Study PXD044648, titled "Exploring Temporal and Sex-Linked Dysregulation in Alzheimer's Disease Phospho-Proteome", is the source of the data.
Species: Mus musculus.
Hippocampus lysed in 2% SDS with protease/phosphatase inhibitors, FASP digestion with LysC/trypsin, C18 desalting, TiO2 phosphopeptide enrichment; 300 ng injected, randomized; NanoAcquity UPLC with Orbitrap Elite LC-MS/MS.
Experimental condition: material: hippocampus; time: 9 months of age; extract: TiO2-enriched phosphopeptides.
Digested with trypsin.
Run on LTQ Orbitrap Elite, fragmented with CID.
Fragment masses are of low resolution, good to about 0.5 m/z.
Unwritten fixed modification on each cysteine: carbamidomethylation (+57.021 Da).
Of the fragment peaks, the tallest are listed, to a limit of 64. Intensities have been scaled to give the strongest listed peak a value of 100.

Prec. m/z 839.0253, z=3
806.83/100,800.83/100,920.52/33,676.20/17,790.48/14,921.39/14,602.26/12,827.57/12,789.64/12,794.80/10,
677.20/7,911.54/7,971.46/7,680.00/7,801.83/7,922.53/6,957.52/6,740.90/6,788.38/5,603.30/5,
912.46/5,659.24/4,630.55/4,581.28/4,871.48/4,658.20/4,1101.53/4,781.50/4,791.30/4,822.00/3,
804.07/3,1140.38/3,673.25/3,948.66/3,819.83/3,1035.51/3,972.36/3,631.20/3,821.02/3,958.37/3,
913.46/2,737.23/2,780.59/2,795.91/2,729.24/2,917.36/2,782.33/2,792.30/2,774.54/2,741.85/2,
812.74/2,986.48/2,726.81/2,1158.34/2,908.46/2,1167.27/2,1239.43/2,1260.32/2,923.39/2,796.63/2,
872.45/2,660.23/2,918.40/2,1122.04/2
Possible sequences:
* QQGPPPAPANDS[Phospho]DNEEDAPASSLK | very likely, 90%
Modifications: phosphorylation on S12 | Formula: C100H156N29O45P | Theoretical neutral mass: 2514.0548 Da | Precursor error: -0.3 ppm | Matched intensity: 38% | Backbone bonds with an ion: 5 of 23 | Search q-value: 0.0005 | From protein: Protein TANC1 (Tanc1, Q0VGY8) | Species: Mus musculus | Precursor neutral mass: 2514.054 Da
Ions assigned:
602.26 y6
603.30 y6 M+1
659.24 b7-NH3
660.23 b7-NH3 M+1
676.20 b7
677.20 b7 M+1
788.38 y8
806.83 precursor-H3PO4^3
917.36 y9
918.40 y9 M+1
920.52 y17^2
1101.53 y21^2